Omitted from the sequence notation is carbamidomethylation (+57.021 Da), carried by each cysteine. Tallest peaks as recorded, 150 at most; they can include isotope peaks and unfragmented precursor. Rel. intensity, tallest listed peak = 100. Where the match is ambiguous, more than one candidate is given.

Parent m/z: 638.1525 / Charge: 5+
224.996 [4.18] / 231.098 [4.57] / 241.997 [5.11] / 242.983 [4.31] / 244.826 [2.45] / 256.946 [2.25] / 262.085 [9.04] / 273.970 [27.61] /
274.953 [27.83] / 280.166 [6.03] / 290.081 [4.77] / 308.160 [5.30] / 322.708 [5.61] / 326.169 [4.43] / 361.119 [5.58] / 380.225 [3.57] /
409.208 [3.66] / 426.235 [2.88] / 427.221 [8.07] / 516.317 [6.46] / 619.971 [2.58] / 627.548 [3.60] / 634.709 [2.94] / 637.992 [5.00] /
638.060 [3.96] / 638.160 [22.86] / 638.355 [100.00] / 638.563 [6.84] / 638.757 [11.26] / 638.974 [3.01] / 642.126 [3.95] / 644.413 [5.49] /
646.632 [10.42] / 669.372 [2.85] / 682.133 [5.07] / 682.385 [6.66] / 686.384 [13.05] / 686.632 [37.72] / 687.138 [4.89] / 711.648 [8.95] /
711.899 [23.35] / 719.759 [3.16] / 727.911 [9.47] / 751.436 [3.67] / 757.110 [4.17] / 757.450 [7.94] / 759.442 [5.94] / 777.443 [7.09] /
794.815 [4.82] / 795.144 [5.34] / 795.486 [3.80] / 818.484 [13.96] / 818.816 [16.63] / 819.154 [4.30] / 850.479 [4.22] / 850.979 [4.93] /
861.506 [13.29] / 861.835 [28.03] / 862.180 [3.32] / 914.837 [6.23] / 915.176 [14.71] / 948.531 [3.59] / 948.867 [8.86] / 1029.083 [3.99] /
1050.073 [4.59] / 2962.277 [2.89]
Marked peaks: 861.835 [y25+++ isotope]; 638.160 [precursor^5]; 818.816 [y24+++ isotope]; 915.176 [y26+++ isotope]; 818.484 [y24+++]; 861.506 [y25+++]; 686.384 [y20+++]; 948.867 [y27+++ isotope]; 427.221 [b4-H2O+]; 757.450 [y22+++ isotope]; 516.317 [y5+]; 914.837 [y26+++]; 759.442 [y7+]; 322.708 [y6++]; 361.119 [internal-CEA]; 644.413 [y6+]; 795.144 [y23+++ isotope]; 794.815 [y23+++]; 231.098 [b2+]; 326.169 [b3-H2O+]; 819.154 [y24+++ 2nd isotope]; 757.110 [y22+++]; 1029.083 [y20++]; 751.436 [y15++]; 948.531 [y27+++]; 380.225 [y7++]
Candidate peptides:
1. ETLTCEALLVSVGRRPFTGGLGLDKINAAK | strong
Formula: C139H236N40O43S
Error: +1.0 ppm
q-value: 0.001
Measured neutral mass: 3185.726 Da
Residues whose order the peaks leave open: E1-T2, L9-V10, S11-R15, P16-L23, I26-K30

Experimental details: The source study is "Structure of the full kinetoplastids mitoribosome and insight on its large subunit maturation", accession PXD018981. Organisms in this study: Leishmania tarentolae and Trypanosoma cruzi cruzi. The proteins were cleaved with trypsin. MS/MS acquired on Q Exactive.